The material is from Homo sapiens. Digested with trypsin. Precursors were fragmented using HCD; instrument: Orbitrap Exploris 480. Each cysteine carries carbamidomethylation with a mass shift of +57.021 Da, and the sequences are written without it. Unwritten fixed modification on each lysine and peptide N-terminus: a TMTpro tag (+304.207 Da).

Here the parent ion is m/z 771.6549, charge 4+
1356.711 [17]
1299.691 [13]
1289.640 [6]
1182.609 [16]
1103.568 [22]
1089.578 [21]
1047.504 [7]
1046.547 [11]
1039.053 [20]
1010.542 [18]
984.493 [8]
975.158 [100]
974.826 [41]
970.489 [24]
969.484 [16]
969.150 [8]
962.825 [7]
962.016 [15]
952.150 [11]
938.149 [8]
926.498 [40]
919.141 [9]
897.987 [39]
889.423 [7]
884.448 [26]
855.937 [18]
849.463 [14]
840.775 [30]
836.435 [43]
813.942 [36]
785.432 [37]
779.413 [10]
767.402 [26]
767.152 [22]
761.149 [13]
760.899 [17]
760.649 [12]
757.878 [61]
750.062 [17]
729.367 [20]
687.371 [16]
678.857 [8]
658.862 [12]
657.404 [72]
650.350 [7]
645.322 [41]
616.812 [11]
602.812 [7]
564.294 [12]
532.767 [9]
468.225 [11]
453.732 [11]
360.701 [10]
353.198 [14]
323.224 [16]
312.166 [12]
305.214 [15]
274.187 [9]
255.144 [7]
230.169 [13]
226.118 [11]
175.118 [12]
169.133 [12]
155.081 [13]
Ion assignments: y_1 175.12 | y_8 779.41 | y_9 836.44 | y_14^2+ 658.86 | y_15^2+ 687.37 | y_17^2+ 785.43 | y_18^2+ 813.94 | y_19^2+ 849.46 | y_20^2+ 897.99 | y_21^2+ 926.50 | y_22^2+ 962.02 | y_23^2+ 1010.54 | y_24^2+ 1039.05 | y_25^2+ 1089.58 | y_27^2+ 1182.61 | y_28^3+ 840.78 | b_3 564.29 | b_4^2+ 360.70 | b_6^2+ 453.73 | b_8^2+ 532.77 | b_10^2+ 616.81 | b_11 1289.64 | b_11^2+ 645.32 | b_13^2+ 729.37 | b_14^2+ 757.88 | b_16^2+ 855.94 | b_17^2+ 884.45 | b_21^2+ 1046.55 | b_22^3+ 750.06 | b_28^3+ 919.14 | b_29^3+ 938.15 | y_2-17 255.14 | y_3-17 312.17 | y_12-17 1103.57 | y_14-17 1299.69 | y_14-17^2+ 650.35 | y_15-17 1356.71 | y_15-17^2+ 678.86 | b_6-17 889.42 | b_8-17 1047.50 | precursor-18^4+ 767.15 | precursor-17^4+ 767.40 | internal GP 155.08 | internal PQ 226.12 | whole tag 305.21
Suggested sequence: SGDRGETGPAGPAGPVGPVGARGPAGPQGPR (almost certain, 99%)
Modifications: only the fixed ones
Monoisotopic mass: 3082.5981 Da
Mass error: -2.5 ppm
Intensity explained: 67%
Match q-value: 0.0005
Species: Homo sapiens
Observed mass: 3082.590 Da